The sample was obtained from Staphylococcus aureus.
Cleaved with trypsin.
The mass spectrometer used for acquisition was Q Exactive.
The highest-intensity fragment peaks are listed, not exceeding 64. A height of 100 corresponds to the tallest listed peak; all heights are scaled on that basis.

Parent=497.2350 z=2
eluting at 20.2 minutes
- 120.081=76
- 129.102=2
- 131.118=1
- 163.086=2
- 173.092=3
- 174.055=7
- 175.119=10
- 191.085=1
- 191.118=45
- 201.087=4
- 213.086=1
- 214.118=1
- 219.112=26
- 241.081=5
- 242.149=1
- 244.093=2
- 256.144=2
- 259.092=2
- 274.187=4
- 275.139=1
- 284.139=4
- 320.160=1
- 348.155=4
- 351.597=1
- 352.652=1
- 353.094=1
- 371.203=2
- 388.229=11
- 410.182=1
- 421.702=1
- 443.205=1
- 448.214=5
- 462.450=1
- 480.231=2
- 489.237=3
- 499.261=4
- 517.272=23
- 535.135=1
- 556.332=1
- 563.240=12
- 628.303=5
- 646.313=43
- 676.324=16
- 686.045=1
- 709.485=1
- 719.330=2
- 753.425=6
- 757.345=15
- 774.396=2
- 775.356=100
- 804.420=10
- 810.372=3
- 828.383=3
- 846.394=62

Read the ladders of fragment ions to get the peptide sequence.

The precursor, m/z 497.2350 with charge state 2+, has neutral mass 992.455 Da.

We read the y series from the C-terminus, starting from water plus a proton (19.018):
y1 175.119: +156.101 = R
y2 274.187: +99.068 = V
y3 388.229: +114.042 = N
y4 517.272: +129.043 = E
y5 646.313: +129.041 = E
y6 775.356: +129.043 = E
y7 846.394: +71.038 = A
Last y -> MH+ (whole peptide): 147.07 = F

b series read N-terminus first; origin at a proton (1.007):
b2 219.112: +218.105 = a gap that may be A + F (this step gives no order)
b3 348.155: +129.043 = E

The peptide in the match is FAEEENVR, at 992.456 Da by calculation.

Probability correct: 99%
Fragment assignments:
m/z 120.081: Imm-F
m/z 173.092: internal AE-CO
m/z 175.119: y1+
m/z 191.118: a2+
m/z 201.087: internal AE
m/z 214.118: internal NV
m/z 219.112: b2+
m/z 241.081: internal EE-H2O
m/z 244.093: internal EN
m/z 259.092: internal EE
m/z 274.187: y2+
m/z 320.160: a3+
m/z 348.155: b3+
m/z 371.203: y3-NH3+
m/z 388.229: y3+
m/z 499.261: y4-H2O+
m/z 517.272: y4+
m/z 628.303: y5-H2O+
m/z 646.313: y5+
m/z 757.345: y6-H2O+
m/z 775.356: y6+
m/z 828.383: y7-H2O+
m/z 846.394: y7+